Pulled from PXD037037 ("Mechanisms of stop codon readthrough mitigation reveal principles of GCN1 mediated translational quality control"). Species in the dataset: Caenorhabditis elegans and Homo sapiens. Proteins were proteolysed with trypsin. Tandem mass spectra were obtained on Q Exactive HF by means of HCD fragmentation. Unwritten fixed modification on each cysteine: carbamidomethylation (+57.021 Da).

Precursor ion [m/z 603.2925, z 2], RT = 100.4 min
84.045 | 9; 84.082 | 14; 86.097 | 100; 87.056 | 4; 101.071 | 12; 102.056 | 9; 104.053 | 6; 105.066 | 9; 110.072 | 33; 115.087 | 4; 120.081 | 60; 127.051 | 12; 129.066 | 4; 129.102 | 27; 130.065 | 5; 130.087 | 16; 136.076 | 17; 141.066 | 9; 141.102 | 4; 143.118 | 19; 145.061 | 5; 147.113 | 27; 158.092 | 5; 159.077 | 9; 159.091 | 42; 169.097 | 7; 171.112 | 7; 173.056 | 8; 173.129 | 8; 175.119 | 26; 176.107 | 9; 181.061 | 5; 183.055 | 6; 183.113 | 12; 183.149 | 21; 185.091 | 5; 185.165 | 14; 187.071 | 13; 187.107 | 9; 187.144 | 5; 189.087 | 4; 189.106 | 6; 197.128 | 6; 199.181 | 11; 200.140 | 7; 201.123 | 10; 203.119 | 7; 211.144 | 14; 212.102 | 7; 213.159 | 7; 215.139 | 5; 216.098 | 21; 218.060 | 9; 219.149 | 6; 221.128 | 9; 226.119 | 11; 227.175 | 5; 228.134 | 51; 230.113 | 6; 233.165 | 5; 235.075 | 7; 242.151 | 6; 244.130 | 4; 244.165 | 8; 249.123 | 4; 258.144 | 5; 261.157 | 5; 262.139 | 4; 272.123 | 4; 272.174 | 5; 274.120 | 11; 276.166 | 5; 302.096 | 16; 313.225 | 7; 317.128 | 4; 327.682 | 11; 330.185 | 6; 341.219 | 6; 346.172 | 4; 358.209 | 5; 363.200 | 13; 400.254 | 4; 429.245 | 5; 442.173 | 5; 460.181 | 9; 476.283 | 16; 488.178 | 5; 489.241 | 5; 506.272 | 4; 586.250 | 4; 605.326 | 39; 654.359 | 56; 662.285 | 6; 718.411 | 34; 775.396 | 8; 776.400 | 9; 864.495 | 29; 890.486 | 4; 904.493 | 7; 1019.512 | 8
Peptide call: ADDWIEISTR
Certainty: almost certain
Close rivals: none in contention
Formula: C52H80N14O19
Theoretical neutral mass: 1204.5724 Da
Share of listed intensity explained: 30%
Bond coverage: 8 of 9
Source protein: tRNA-dihydrouridine(47) synthase [NAD(P)(+)] (CELE_Y37E11B.5, Q9TYN2)
Precursor neutral mass: 1204.570 Da
Interpreted peaks: 175.119 -> y1, 276.166 -> y2, 363.200 -> y3, 476.283 -> y4, 605.326 -> y5, 718.411 -> y6, 904.493 -> y7, 1019.512 -> y8, 187.071 -> b2, 302.096 -> b3, 488.178 -> b4, 158.092 -> y1-NH3, 346.172 -> y3-NH3, 159.077 -> a2, 460.181 -> a4, 84.045 -> imm. E-H2O, 86.097 -> imm. L/I, 102.056 -> imm. E, 159.091 -> imm. W
Likely co-fragmented peptide: AGVLPIPGAAGGPK [z=2] - 129.066 -> b2, 147.113 -> y1, 228.134 -> b3, 244.165 -> y2, 341.219 -> b4, 358.209 -> y4, 429.245 -> y5, 654.359 -> y8, 864.495 -> y10